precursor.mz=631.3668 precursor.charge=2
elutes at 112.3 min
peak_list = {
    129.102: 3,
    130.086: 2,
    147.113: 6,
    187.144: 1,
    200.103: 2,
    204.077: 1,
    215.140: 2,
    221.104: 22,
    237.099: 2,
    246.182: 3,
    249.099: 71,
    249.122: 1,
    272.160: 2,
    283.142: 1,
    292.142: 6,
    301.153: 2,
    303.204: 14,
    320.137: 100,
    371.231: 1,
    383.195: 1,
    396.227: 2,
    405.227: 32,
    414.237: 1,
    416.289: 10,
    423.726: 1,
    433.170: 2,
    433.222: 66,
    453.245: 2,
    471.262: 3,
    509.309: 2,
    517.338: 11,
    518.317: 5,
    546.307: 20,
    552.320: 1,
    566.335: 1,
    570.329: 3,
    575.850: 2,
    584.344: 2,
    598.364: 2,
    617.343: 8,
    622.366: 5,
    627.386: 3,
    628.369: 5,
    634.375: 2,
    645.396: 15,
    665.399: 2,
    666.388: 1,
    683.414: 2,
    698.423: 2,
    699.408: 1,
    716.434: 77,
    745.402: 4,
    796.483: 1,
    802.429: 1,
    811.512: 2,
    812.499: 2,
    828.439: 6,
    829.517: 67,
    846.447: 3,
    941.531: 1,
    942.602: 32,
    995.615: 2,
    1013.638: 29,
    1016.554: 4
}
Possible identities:
1. FRENKIVEVK [70%]
2. anything else [30%]
Identified fragments:
  829.517 y7
  433.222 b3
  405.227 a3
  147.113 y1
  622.366 parent-H2O 2+
  1016.554 b8
  246.182 y2
  129.102 y1-H2O
  812.499 y7-NH3
  811.512 y7-H2O
  130.086 y1-NH3
  941.531 y8-NH3

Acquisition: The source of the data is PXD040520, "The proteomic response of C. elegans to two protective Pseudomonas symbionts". The specimen is from Caenorhabditis elegans. Experimental condition: material: whole body; genotype: wild type; treatment: Pseudomonas lurida MYb11; time: 12 h post L4 (young adult); medium: peptone-free medium plates. Peptides were generated by digestion with trypsin. Acquisition: HCD on Orbitrap Fusion Lumos.